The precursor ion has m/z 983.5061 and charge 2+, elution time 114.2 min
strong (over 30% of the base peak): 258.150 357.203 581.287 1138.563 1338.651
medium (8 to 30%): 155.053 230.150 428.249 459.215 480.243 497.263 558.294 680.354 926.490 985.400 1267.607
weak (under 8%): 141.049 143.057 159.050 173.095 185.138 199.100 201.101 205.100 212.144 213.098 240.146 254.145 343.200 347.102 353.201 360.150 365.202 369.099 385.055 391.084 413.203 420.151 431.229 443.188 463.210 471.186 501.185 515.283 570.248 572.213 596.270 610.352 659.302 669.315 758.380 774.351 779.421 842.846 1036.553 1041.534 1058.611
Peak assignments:
m/z 480.243: y4
m/z 581.287: y5
m/z 680.354: y6
m/z 779.421: y7
m/z 926.490: y8
m/z 1041.534: y9
m/z 1138.563: y10
m/z 1267.607: y11
m/z 1338.651: y12
m/z 258.150: b2
m/z 428.249: b4
m/z 515.283: b5
m/z 463.210: y4-NH3
m/z 497.263: b5-H2O
m/z 610.352: b6-H2O
m/z 230.150: a2
m/z 360.150: int. PDF
Best candidate: [Carbamidomethyl]-SLVASLAEPDFVVTDFAK, likely, 75%; else none of these, unlikely, 25%

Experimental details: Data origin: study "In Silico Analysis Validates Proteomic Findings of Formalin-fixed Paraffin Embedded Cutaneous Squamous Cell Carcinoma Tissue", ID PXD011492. The sample was taken from Homo sapiens. Laser-capture microdissected FFPE tissue was extracted in RapiGest/TEAB with heat, reduced with TCEP, alkylated with iodoacetamide, digested with trypsin and desalted on Oasis HLB. Label-free LC-MS/MS was run on an LTQ Orbitrap. The protein sample was treated with trypsin for digestion. What were the spectra measured on? LTQ Orbitrap.